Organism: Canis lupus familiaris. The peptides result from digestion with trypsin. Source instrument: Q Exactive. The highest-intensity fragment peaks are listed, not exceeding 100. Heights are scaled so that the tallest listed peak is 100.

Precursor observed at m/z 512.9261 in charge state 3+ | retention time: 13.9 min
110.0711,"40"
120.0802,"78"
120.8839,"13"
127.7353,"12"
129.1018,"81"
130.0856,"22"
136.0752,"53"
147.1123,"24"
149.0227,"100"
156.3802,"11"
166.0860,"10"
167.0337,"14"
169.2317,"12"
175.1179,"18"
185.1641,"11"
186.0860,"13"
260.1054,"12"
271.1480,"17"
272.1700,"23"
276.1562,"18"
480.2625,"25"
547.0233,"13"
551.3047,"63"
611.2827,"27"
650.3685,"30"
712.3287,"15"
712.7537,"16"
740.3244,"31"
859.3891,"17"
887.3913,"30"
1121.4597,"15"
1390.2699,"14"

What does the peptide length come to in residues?
13 residues.

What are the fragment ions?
{"y1 +R": 175.1179, "y2 +P": 272.1700, "y4 +AH": 480.2625, "y5 +A": 551.3047, "y5^2+": 276.1562, "y6 +V": 650.3685, "b2 +NR": 271.1480, "b5 +PNE": 611.2827, "b6 +E": 740.3244, "b7 +F": 887.3913, "a6": 712.3287, "immonium H": 110.0711, "immonium F": 120.0802}

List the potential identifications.
NRPNEEFVAAHPR
Certainty: secure

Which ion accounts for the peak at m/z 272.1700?
At m/z 272.1700: y2, corresponding to the last 2 residues (PR), charge 1+.

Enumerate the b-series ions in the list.
b2, b5, b6 and b7.